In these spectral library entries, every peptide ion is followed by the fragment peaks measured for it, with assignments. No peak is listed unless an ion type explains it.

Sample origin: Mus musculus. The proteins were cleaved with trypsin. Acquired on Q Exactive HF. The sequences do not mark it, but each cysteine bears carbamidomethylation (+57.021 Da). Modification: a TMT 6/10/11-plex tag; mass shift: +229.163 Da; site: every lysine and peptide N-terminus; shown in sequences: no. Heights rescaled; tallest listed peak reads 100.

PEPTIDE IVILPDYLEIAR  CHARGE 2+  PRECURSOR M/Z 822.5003
136.076, 11 [imm Y]
158.093, 3 [y1-NH3]
175.119, 15 [y1]
229.130, 5 [y2-NH3]
230.170, 100 [tag ion]
246.156, 2 [y2]
315.259, 16 [a1]
342.213, 2 [y3-NH3]
343.254, 23 [b1]
359.239, 7 [y3]
376.150, 10 [internal PDY]
406.197, 4 [internal YLE]
414.328, 4 [a2]
442.323, 27 [b2]
489.234, 5 [internal LPDY]
527.412, 2 [a3]
555.406, 16 [b3]
618.277, 6 [internal PDYLE]
668.491, 13 [b4]
731.360, 2 [internal PDYLEI]
764.430, 24 [y6]
880.570, 9 [b6]
976.510, 7 [y8]
1043.632, 2 [b7]
1202.679, 5 [y10]
1301.744, 5 [y11]
ID confidence: 0.99